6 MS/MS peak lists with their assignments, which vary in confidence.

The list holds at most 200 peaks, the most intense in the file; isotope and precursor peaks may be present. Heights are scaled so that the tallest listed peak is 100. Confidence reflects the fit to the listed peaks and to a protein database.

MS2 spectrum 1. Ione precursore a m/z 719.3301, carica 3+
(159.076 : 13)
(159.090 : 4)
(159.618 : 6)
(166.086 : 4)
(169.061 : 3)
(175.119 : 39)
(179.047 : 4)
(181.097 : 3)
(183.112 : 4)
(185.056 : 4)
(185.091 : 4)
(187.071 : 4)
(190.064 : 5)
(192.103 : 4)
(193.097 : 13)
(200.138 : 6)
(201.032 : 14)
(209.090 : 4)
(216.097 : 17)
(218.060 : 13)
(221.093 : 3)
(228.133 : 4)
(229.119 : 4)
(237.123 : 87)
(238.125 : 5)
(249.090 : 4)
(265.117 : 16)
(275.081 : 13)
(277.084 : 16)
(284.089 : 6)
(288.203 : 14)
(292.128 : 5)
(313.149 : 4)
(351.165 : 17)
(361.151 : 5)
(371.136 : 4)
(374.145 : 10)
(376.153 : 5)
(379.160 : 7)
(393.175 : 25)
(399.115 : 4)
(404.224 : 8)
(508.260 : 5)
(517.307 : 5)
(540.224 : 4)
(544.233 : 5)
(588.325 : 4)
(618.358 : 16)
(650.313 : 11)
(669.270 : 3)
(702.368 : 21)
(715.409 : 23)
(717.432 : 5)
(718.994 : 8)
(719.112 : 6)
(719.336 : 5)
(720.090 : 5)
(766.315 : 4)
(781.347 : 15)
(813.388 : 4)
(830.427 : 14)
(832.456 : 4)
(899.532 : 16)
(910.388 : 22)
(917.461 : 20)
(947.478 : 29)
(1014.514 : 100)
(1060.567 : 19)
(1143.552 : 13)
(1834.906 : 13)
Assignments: 159.090 W immonium | 175.119 y1 | 185.091 internal PS | 200.138 internal QV-CO | 216.097 internal SQ | 228.133 internal QV | 237.123 a2 | 238.125 a2 iso1 | 249.090 internal M(+15.99)E-CO | 265.117 b2 | 275.081 internal C(+57.02)N | 277.084 internal M(+15.99)E | 288.203 y2 | 292.128 internal YQ | 313.149 internal PSQ | 361.151 internal NVM(+15.99) | 376.153 b3-NH3 | 393.175 b3 | 588.325 y4 | 702.368 y5 | 718.994 precursor^3+ | 766.315 b6 | 830.427 y6 | 917.461 y7 | 1014.514 y8 | 1143.552 y9
Top candidate: TYQVC(+57.02)NVM(+15.99)EPSQNNWLR isolated at M+1 (prob. 99%)

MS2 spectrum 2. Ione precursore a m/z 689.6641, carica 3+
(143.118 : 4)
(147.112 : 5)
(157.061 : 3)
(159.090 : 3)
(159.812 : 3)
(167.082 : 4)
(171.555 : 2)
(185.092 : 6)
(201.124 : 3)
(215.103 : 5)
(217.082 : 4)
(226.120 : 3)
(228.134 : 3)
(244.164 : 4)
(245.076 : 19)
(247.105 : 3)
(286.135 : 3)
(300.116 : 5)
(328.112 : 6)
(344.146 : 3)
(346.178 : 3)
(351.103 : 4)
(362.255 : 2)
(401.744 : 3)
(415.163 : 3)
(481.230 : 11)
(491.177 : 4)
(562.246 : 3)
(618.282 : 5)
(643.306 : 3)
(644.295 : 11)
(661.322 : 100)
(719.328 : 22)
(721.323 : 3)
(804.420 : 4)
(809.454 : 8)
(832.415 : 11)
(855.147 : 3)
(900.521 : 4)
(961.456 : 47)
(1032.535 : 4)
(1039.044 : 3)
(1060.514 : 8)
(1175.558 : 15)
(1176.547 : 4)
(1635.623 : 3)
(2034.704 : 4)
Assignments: 147.112 y1 | 215.103 b2 | 344.146 b3 | 491.177 b4 | 809.454 y6
Top candidate: VDEM(+15.99)ISHATEELETYRK (prob. 30%); else something unlisted (prob. 70%)

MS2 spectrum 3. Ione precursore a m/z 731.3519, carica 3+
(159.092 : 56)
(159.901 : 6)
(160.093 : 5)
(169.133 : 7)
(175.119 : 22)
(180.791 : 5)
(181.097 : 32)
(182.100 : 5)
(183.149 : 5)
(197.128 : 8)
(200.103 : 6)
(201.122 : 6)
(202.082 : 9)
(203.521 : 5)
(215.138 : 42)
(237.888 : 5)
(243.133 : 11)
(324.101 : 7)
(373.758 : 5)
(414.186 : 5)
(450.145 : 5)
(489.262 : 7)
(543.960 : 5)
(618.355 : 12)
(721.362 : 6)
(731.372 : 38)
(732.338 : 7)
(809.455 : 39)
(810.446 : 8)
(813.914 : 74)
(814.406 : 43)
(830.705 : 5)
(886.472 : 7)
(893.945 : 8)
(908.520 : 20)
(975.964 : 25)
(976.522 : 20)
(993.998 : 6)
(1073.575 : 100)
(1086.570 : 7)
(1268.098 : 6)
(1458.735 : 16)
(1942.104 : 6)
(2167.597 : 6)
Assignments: 175.119 y1 | 181.097 y3^2+ | 215.138 a2 | 243.133 b2 | 721.362 y13-NH3^2+ | 813.914 y15^2+ | 886.472 y8 | 893.945 y16^2+ | 1458.735 y13
Top candidate: EIYC(+57.02)PAPPQIDNGIIQGER + a sodium ion in place of a proton (+21.982 Da) (site open) (prob. 40%); else something unlisted (prob. 60%)

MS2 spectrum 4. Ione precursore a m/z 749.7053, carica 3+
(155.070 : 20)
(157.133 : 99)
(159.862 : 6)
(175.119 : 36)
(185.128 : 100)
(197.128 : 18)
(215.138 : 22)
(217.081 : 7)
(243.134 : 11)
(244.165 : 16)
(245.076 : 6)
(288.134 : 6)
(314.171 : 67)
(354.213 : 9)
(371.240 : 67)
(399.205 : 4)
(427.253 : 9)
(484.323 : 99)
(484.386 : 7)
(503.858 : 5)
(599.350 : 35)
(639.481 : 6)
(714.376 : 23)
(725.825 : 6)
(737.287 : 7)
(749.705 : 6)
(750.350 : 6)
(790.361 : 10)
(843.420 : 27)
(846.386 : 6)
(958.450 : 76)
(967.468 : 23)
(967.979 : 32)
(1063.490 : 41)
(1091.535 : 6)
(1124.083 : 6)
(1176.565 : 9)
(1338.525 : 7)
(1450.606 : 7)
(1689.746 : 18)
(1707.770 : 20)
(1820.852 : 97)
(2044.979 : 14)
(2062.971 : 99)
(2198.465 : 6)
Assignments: 157.133 a2 | 175.119 y1 | 185.128 b2 | 197.128 internal PV | 215.138 internal LE-CO | 217.081 internal DE-CO | 243.134 internal LE | 245.076 internal DE | 314.171 b3 | 354.213 y3-NH3 | 371.240 y3 | 427.253 b4 | 484.323 y4 | 599.350 y5 | 714.376 y6 | 749.705 precursor^3+ | 790.361 y13^2+ | 843.420 y7 | 958.450 y8 | 967.468 y16^2+ | 1063.490 b9 | 1176.565 b10 | 1689.746 y14-H2O | 1707.770 y14 | 1820.852 y15 | 2044.979 y17-H2O | 2062.971 y17
Top candidate: ALEILQEEDLIDEDDIPVR and a sodium ion in place of a proton (+21.982 Da), position not fixed by the fragments (prob. 90%)

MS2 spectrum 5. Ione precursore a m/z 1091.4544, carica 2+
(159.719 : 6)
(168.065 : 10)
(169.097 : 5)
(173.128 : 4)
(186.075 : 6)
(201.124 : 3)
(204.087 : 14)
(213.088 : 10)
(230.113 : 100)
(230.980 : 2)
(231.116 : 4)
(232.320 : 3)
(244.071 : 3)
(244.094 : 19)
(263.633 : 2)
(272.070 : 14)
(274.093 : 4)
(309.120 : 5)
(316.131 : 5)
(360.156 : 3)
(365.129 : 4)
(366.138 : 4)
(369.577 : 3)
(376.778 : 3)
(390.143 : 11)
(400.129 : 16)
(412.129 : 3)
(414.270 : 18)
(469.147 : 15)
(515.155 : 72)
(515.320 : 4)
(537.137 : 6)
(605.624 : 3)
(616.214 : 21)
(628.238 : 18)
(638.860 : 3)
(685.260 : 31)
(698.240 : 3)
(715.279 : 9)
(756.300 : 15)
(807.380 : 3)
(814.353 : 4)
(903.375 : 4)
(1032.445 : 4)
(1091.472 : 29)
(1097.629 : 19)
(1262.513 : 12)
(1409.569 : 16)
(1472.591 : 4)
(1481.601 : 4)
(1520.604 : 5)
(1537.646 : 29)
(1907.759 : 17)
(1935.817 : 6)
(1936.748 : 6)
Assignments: no ion series assigned
Top candidate: unknown

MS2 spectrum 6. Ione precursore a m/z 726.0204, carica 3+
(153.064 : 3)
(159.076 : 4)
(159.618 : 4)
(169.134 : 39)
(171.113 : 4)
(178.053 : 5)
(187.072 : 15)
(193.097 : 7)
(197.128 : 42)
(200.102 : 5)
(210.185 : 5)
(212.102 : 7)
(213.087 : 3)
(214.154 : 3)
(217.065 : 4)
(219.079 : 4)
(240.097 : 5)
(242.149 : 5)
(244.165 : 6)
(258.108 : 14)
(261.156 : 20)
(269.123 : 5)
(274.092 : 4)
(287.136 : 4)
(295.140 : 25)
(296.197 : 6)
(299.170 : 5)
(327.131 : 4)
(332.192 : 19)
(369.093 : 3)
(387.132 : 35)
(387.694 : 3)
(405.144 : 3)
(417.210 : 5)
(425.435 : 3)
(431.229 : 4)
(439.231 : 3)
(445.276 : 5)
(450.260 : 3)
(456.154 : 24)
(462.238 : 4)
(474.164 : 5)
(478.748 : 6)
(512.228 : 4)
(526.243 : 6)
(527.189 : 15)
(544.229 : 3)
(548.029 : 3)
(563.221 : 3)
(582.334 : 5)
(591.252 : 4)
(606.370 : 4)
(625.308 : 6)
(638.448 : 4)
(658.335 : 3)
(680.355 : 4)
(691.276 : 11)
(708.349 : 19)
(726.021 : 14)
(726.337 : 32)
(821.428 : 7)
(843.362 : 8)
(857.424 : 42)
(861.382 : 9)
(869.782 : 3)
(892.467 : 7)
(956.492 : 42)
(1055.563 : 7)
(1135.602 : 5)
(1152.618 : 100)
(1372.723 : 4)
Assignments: 159.076 a2 | 169.134 internal PV-CO | 171.113 internal LG | 187.072 b2 | 197.128 internal PV | 200.102 internal AQ | 214.154 internal QL-CO | 219.079 internal AM(+15.99) | 240.097 b3-H2O | 242.149 internal QL | 258.108 b3 | 261.156 y2 | 269.123 internal SAQ-H2O | 287.136 internal SAQ | 296.197 internal PVV | 299.170 internal QLG | 332.192 y3 | 387.132 b4-H2O | 405.144 b4 | 417.210 internal GYPV | 431.229 internal LGYP | 445.276 y4 | 474.164 b5-H2O | 478.748 y8^2+ | 512.228 internal VGW(+31.99)H | 526.243 internal GW(+31.99)HI | 563.221 b6 | 582.334 y5 | 658.335 y11^2+ | 691.276 b7 | 708.349 internal PVVGW(+31.99)H | 726.021 precursor^3+ | 843.362 b9-H2O | 857.424 y7 | 861.382 b9 | 956.492 y8 | 1055.563 y9 | 1135.602 y10-NH3 | 1152.618 y10
Top candidate: EGAM(+15.99)SAQLGYPVVGW(+31.99)HIANK (prob. 90%)

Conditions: Derived from Homo sapiens. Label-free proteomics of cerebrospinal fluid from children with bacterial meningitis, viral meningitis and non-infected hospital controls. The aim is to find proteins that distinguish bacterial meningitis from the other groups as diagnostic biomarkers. The protease here was trypsin. Instrument for these spectra: Q Exactive. Fragment m/z values are singly charged equivalents where a charge could be assigned, and as recorded otherwise.